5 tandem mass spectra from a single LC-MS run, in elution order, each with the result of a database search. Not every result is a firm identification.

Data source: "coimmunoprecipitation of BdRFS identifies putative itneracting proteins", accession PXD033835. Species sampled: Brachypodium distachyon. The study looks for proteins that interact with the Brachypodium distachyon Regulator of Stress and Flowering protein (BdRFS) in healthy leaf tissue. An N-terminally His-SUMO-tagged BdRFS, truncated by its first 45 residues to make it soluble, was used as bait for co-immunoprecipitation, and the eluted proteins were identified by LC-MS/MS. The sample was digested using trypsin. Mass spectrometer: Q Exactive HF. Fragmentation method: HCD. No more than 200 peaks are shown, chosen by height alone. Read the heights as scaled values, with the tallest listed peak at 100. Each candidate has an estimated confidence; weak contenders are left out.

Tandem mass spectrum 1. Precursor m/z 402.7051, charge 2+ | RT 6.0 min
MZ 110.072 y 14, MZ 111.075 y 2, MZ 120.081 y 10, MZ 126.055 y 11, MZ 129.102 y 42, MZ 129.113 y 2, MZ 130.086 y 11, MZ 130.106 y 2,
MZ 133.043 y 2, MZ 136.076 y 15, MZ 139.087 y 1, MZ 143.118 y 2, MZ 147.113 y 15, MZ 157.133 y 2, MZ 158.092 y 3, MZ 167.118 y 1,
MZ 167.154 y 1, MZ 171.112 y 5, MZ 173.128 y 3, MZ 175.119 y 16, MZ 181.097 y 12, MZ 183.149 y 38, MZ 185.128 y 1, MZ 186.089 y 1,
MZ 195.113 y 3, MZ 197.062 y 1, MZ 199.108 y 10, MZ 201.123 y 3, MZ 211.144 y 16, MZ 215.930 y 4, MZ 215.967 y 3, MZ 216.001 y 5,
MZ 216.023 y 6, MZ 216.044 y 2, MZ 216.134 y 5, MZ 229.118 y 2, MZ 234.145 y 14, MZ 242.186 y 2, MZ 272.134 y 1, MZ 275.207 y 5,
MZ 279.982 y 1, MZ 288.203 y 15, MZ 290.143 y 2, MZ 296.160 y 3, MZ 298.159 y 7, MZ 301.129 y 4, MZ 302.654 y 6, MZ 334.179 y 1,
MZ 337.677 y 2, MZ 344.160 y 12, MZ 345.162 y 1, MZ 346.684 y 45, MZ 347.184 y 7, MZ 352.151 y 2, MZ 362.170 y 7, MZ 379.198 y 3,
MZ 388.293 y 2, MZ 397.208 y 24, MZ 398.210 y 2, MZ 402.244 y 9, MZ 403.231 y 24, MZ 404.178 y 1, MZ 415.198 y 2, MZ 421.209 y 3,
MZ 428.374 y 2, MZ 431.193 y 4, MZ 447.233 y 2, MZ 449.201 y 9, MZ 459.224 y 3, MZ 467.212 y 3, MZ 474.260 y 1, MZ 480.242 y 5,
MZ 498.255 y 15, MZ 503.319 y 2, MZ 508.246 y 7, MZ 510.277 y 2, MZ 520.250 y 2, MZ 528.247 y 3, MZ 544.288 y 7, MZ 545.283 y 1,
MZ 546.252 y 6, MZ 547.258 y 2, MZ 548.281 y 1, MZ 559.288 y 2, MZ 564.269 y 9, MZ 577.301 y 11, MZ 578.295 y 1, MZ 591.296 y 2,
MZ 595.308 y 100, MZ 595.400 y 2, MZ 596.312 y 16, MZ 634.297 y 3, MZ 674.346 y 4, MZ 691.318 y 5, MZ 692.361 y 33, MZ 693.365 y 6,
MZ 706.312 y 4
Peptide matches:
1. LGC(+57.02)AIDR (75%)
2. something unlisted (25%)
Labelled peaks:
129.113  Imm-R
133.043  Imm-C(cam)
143.118  a2
158.092  y1-NH3
171.112  b2
175.119  y1
272.134  y2-H2O
290.143  y2
634.297  y5
691.318  y6

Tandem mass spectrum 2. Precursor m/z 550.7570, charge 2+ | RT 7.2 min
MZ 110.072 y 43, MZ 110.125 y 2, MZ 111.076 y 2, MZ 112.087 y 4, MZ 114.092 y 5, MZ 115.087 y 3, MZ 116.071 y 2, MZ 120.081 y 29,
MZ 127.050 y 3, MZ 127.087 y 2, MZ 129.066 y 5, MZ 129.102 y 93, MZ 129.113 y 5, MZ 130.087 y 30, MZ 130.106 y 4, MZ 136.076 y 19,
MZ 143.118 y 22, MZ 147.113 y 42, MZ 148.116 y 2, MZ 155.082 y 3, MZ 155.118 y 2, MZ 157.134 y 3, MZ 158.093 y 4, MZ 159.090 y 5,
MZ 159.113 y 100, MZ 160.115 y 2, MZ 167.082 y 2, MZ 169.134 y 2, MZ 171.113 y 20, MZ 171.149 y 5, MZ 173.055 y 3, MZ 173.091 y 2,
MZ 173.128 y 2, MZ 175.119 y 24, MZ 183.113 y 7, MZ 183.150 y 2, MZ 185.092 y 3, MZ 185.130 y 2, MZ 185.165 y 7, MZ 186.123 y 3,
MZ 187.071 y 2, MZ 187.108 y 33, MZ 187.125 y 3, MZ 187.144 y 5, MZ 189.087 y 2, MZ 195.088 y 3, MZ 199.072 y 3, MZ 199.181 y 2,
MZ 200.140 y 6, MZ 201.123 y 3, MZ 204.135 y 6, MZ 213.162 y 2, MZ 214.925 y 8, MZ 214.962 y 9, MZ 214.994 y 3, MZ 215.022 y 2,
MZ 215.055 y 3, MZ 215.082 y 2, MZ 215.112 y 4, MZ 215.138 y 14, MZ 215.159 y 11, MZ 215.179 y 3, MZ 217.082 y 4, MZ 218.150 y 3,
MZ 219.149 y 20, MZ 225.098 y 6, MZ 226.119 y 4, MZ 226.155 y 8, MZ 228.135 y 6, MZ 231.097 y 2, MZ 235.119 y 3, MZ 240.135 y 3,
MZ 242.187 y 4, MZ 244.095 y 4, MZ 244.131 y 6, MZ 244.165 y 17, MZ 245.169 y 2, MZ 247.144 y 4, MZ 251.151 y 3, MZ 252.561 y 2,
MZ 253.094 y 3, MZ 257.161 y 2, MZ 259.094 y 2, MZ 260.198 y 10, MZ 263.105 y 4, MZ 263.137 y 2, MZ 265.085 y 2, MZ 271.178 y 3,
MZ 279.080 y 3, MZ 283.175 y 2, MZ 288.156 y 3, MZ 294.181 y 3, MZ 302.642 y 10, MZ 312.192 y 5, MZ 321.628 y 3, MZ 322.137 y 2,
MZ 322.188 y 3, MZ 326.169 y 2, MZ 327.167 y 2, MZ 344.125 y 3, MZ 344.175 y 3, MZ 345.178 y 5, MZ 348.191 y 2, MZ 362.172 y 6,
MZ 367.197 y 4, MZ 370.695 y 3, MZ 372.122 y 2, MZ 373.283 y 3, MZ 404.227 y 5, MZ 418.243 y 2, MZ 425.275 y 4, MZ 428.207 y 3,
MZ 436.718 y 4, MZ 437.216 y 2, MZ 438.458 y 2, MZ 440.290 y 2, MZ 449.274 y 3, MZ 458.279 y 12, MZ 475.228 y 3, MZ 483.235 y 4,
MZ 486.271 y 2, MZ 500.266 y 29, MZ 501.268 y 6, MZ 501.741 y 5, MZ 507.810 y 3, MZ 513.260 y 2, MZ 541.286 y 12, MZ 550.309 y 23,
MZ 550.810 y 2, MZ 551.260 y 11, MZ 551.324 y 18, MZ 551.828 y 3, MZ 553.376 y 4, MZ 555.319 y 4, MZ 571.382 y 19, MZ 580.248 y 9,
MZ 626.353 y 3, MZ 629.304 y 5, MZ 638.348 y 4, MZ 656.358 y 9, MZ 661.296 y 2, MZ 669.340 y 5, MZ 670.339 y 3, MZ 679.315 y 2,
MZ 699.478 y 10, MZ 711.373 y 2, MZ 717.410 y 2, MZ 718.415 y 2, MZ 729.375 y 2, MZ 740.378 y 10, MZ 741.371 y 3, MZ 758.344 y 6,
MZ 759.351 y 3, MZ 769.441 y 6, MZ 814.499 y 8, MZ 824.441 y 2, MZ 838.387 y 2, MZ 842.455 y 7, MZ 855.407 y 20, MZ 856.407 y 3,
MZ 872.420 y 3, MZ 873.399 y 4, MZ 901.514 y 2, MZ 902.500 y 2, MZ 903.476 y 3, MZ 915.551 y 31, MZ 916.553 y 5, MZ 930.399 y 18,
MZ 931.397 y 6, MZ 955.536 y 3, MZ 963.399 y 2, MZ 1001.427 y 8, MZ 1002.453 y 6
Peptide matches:
1. VAGDEEPPMR (90%)
Modifications: none; Intensity explained: 14%; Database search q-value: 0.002; Protein match: Splicing factor 3A subunit 1 (LOC100845178, I1HE92); Position in protein: 384-393
Labelled peaks:
112.087  Imm-R-NH3
129.113  Imm-R
143.118  a2
158.093  y1-NH3
171.113  b2
175.119  y1
200.140  a3
228.135  b3
483.235  y4-NH3
500.266  y4
501.268  y4 iso1
629.304  y5
758.344  y6
759.351  y6 iso1
930.399  y8
931.397  y8 iso1
1001.427  y9
Likely also present: SVTDKPTLIK, charge 2, m/z 551.33; its peaks: y1 147.113, b2 187.108, y2 260.198, b3 288.156, y3 373.283, y5 571.382, y6 699.478, b7 729.375, y7 814.499, y8 915.551

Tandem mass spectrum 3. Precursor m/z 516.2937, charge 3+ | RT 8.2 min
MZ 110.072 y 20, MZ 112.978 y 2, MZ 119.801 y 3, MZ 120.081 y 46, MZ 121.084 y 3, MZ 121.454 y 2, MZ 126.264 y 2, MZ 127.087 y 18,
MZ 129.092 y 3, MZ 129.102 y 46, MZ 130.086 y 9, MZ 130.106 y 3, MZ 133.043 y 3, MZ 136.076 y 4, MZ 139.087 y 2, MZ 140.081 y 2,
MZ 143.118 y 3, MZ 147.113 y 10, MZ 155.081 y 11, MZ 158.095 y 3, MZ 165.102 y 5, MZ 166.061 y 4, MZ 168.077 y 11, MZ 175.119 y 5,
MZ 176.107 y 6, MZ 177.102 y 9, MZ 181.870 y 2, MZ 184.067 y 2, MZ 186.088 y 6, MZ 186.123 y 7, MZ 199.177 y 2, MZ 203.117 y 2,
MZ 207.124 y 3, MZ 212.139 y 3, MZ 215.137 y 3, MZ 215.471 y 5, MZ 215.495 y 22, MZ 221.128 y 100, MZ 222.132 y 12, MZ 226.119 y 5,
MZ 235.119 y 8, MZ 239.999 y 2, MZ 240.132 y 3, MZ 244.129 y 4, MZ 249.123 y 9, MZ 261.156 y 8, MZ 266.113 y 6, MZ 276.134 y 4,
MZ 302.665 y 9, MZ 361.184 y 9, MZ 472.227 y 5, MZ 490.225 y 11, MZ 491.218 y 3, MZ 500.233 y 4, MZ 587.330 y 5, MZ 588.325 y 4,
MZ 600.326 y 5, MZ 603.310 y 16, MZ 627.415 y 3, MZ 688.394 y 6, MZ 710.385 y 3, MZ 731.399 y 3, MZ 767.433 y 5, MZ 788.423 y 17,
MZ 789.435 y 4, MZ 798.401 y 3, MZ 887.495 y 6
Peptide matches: unidentified

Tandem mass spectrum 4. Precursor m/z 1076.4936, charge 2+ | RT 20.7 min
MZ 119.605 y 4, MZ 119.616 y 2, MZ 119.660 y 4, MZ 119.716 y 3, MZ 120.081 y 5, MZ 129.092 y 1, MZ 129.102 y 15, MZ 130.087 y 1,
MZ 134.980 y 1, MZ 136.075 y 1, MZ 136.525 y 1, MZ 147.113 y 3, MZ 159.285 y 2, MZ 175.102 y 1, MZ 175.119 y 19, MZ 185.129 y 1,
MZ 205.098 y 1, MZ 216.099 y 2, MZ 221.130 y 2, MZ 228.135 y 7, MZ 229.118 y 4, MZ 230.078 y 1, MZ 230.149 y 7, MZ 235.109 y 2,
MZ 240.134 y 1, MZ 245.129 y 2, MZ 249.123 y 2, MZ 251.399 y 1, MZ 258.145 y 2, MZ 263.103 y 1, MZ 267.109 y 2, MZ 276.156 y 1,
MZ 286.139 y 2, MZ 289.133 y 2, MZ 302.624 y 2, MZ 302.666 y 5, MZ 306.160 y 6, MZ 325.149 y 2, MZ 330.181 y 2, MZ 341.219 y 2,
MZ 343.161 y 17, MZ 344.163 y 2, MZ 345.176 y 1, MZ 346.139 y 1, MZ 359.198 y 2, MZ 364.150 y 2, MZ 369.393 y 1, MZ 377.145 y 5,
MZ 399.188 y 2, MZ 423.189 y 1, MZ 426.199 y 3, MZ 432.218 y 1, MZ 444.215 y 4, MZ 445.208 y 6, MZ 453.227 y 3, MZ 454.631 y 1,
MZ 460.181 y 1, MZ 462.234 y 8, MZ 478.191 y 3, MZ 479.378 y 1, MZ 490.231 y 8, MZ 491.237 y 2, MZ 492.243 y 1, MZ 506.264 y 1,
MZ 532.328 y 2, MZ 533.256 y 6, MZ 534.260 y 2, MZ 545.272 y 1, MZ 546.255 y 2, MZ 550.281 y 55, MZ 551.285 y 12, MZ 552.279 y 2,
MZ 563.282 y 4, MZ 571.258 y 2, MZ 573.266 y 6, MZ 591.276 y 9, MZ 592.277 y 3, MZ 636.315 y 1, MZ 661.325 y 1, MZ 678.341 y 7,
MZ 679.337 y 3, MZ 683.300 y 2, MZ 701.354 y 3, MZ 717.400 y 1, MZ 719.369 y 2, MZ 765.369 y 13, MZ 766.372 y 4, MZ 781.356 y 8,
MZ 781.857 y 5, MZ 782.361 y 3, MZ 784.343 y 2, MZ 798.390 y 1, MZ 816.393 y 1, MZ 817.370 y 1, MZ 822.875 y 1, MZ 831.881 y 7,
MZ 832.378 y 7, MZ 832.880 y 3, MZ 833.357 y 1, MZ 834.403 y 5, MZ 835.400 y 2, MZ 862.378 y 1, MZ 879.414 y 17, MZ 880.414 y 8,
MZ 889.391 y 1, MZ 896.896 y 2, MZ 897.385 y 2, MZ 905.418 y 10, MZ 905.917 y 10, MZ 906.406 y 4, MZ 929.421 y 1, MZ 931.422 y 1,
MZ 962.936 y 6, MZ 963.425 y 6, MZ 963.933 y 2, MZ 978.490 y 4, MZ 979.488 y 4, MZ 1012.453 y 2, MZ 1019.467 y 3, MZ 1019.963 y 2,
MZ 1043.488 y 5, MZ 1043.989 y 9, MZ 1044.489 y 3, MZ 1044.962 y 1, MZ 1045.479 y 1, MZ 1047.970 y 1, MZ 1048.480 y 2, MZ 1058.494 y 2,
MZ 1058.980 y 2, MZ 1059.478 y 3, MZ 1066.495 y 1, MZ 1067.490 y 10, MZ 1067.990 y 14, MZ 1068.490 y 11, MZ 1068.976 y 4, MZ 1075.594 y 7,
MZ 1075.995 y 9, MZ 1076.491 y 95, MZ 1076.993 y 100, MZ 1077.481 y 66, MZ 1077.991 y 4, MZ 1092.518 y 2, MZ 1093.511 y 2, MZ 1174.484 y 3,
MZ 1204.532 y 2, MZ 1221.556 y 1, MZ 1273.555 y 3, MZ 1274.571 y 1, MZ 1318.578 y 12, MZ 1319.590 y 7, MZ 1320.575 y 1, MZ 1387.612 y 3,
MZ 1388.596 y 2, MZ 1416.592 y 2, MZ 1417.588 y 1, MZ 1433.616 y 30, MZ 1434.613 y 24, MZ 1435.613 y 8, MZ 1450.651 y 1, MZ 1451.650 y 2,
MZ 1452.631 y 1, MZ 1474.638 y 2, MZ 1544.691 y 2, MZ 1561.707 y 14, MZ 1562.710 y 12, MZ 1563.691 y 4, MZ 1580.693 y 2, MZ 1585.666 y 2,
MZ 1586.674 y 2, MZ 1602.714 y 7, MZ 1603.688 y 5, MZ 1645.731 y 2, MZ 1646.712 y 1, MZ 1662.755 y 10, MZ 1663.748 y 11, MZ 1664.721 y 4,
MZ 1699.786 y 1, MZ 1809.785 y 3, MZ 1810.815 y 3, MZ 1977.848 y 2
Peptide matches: unknown

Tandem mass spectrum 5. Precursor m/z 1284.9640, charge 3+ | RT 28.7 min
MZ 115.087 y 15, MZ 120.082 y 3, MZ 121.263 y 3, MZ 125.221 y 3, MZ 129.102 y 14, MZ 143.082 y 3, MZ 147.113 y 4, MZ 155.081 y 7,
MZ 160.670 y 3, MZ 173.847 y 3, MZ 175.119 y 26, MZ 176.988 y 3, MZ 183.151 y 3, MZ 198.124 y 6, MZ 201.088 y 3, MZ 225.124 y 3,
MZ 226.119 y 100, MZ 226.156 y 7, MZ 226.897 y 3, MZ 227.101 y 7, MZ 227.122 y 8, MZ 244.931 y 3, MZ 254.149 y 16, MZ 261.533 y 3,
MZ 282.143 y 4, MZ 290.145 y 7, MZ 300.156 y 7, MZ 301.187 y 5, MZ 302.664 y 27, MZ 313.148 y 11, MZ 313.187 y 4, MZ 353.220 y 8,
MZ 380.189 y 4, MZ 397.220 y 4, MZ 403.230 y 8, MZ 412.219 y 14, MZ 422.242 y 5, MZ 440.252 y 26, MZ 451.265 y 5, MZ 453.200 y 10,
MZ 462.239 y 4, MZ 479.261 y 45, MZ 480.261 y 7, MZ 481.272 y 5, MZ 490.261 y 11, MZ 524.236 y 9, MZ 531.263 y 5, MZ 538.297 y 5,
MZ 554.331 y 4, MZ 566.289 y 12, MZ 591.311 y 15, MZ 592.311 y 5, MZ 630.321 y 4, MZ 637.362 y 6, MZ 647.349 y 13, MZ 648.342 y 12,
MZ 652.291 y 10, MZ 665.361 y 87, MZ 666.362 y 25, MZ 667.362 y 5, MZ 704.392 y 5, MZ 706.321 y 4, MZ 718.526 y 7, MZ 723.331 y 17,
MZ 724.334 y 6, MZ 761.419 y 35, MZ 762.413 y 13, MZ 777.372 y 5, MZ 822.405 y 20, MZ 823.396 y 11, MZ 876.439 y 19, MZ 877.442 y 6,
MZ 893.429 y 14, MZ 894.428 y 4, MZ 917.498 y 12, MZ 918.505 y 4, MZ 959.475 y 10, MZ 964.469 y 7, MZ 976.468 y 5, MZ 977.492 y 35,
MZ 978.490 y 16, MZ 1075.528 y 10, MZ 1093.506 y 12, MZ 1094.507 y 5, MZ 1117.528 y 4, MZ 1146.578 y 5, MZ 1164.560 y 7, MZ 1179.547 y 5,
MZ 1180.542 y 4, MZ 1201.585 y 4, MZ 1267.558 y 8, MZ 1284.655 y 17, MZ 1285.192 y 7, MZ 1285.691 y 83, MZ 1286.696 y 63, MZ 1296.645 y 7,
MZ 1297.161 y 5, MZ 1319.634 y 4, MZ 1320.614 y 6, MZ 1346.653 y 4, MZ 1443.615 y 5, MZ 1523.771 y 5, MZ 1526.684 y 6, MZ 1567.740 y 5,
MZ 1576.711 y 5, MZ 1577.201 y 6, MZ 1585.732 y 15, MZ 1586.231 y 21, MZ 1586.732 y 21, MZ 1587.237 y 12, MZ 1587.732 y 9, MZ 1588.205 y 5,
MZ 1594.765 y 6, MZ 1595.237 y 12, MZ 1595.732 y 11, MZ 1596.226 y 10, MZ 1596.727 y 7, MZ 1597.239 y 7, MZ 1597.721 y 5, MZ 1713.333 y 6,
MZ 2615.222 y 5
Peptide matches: unassigned